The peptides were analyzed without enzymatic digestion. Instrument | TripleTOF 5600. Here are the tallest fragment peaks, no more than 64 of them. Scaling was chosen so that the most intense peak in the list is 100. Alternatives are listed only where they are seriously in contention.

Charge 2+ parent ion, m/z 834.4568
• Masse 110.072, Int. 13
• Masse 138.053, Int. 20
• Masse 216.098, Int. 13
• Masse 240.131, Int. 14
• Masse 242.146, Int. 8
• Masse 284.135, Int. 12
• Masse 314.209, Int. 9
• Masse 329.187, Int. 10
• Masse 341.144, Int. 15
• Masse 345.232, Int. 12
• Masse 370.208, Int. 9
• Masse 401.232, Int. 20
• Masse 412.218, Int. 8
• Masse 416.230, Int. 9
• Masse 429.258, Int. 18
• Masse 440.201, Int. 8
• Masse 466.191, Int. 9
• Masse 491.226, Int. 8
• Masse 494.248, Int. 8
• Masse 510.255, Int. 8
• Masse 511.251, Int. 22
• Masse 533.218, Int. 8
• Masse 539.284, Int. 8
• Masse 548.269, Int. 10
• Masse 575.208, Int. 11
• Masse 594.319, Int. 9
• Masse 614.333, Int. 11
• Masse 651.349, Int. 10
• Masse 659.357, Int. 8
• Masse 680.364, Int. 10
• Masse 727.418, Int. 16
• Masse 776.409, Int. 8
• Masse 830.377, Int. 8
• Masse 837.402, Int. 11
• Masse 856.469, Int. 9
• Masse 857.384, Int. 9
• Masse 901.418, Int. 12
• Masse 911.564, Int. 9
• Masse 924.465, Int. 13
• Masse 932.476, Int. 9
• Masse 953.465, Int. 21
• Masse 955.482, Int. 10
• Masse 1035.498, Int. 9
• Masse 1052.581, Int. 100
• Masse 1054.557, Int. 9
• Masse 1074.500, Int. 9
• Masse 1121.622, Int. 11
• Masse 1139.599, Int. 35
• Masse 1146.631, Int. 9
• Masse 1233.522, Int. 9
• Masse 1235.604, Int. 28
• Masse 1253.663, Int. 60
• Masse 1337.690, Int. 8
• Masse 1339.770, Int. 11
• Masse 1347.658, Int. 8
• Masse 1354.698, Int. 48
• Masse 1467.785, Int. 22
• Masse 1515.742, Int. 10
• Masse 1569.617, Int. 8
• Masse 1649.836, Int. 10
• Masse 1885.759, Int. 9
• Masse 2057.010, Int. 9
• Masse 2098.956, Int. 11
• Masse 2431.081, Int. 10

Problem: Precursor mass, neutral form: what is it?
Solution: The m/z less the proton mass (1.00728), all multiplied by 2, is 1666.899 Da.

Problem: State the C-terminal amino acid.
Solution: V, that is, valine.

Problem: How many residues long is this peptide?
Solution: 15 residues.

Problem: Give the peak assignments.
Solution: 329.187 -> y(3), 614.333 -> y(5), 727.418 -> y(6), 856.469 -> y(7), 1052.581 -> y(9), 1139.599 -> y(10), 1253.663 -> y(11), 1354.698 -> y(12), 1467.785 -> y(13), 314.209 -> b(3), 1054.557 -> b(10), 1339.770 -> b(12), 440.201 -> y(4)-H2O, 1121.622 -> y(10)-H2O, 1235.604 -> y(11)-H2O, 1337.690 -> y(12)-NH3, 924.465 -> b(9)-NH3, 216.098 -> internal TN, 341.144 -> internal EPN

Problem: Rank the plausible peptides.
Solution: TVLTNSPVELREPNV
Reliability: 99%

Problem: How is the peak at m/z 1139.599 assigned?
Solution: m/z 1139.599 is labelled y(10), which refers to the last 10 residues (SPVELREPNV), charge 1+.

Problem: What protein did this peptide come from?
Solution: HLA class II histocompatibility antigen, DR alpha chain (HLA-DRA, P01903), residues 115 to 129.

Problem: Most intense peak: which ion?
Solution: At m/z 1052.581 the ion is y(9), which denotes the last 9 residues (PVELREPNV), charge 1+.